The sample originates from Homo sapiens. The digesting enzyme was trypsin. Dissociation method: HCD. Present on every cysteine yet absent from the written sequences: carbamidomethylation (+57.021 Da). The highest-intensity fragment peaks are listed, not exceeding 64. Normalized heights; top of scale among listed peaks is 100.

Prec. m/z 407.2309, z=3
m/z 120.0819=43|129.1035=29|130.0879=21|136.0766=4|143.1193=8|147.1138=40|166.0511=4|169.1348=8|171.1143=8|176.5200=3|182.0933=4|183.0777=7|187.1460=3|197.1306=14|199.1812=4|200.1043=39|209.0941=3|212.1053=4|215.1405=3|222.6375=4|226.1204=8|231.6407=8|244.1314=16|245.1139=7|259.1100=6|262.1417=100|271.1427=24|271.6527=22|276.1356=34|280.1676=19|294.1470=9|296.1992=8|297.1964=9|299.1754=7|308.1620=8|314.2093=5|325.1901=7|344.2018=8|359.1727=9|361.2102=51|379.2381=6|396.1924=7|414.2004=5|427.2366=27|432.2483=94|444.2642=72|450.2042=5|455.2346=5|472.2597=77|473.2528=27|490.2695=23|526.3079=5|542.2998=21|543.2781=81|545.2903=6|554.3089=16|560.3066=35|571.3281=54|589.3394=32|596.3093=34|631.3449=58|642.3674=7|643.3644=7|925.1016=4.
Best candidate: FQTLVAQAVDK
How sure: 0.99
Elemental formula: C55H90N14O17
Calculated mass: 1218.6608 Da
Intensity explained: 74%
Backbone bonds with an ion: 8 of 10
Neutral mass: 1218.671 Da
Stretches of unproven order: F1-Q2, T3-L4
Matched peaks: 147.1138 is y1 +K | 262.1417 is y2 +D | 361.2102 is y3 +V | 432.2483 is y4 +A | 560.3066 is y5 +Q | 631.3449 is y6 +A | 276.1356 is b2 +FQ | 490.2695 is b4 +TL | 589.3394 is b5 +V | 129.1035 is y1-H2O | 130.0879 is y1-NH3 | 244.1314 is y2-H2O | 245.1139 is y2-NH3 | 542.2998 is y5-H2O | 543.2781 is y5-NH3 | 271.6527 is y5-H2O^2 | 259.1100 is b2-NH3 | 359.1727 is b3-H2O | 472.2597 is b4-H2O | 571.3281 is b5-H2O | 642.3674 is b6-H2O | 143.1193 is VA-CO internal | 171.1143 is VA internal | 187.1460 is TL-CO internal | 197.1306 is TL-H2O internal | 200.1043 is AQ internal | 215.1405 is TL internal | 271.1427 is AQA internal | 296.1992 is TLV-H2O internal | 299.1754 is VAQ internal | 314.2093 is TLV internal | 414.2004 is QAVD internal | 120.0819 is immonium F